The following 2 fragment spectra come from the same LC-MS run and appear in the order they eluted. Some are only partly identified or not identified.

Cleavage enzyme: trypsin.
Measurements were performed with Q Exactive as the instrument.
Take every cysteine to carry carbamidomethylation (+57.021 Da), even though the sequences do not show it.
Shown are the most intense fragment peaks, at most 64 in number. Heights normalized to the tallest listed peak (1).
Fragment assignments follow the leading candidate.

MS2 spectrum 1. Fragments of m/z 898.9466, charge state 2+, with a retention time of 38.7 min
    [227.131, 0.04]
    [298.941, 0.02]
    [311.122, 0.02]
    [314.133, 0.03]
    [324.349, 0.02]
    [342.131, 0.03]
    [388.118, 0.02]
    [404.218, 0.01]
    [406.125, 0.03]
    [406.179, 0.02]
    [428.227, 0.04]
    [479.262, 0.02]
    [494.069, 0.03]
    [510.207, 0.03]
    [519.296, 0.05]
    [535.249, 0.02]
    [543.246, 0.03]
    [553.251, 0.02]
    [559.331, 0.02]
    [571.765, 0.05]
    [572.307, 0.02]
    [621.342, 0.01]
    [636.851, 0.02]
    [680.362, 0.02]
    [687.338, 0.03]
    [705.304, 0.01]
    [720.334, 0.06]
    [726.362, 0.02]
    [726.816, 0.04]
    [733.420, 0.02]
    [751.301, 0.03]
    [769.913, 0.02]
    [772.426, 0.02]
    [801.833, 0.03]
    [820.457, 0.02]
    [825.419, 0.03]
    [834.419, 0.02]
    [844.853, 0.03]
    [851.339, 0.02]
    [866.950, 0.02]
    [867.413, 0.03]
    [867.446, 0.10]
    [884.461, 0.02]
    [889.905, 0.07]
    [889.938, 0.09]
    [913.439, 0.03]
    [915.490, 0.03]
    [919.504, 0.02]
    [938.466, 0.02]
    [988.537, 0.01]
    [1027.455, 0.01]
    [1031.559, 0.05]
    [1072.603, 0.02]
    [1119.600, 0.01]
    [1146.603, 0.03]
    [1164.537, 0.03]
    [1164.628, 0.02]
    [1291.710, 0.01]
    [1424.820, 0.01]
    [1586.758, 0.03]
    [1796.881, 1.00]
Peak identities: 519.296 y4 | 733.420 y6 +LT | 820.457 y7 +S | 769.913 y13 2+ | 834.419 y14 2+ +E | 406.125 b3 +EEM[+15.9949] | 636.851 y11-H2O 2+ | 825.419 y14-H2O 2+ | 342.131 b3-CH4SO | 388.118 b3-H2O | 889.938 precursor-H2O 2+ | 1796.881 precursor
Best hit: EEM[+15.9949]TKN[+0.9840]QVSLTCLVK
Probability: 40%
Also possible: EEM[+15.9949]TKNQ[+0.9840]VSLTCLVK (20%)
Too few site-determining ions to place the modification firmly.

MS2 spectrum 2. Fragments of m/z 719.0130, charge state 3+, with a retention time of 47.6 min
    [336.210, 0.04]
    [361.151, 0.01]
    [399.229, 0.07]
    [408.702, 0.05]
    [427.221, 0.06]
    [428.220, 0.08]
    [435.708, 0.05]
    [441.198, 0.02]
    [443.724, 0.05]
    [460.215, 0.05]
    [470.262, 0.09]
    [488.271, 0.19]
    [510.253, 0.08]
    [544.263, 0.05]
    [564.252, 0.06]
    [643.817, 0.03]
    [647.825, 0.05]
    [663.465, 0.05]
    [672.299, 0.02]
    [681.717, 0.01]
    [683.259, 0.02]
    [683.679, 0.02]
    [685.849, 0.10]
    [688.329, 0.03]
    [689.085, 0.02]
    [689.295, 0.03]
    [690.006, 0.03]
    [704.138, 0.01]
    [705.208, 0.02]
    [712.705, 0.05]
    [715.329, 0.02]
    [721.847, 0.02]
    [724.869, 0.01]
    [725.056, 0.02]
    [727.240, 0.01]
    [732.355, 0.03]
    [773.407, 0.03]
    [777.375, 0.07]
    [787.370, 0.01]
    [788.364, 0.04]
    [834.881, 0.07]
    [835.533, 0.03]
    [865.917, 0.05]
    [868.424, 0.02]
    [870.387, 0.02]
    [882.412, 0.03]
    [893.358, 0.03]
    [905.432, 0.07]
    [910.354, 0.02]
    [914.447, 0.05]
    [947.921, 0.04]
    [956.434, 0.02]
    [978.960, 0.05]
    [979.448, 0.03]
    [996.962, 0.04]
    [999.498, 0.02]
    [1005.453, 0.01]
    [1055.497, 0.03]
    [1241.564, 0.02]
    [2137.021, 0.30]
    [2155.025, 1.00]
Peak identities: 488.271 y4 | 732.355 y6 +ED | 956.434 y8 +SH | 1055.497 y9 +V | 914.447 y16 2+ | 978.960 y17 2+ +E | 427.221 b4 | 787.370 b7 +TCV | 470.262 y4-H2O | 905.432 y16-H2O 2+ | 510.253 b5-H2O | 868.424 b8-H2O | 2155.025 precursor
Best hit: TPEVTCVVVDVSHEDP[+15.9949]EVK
Probability: 30%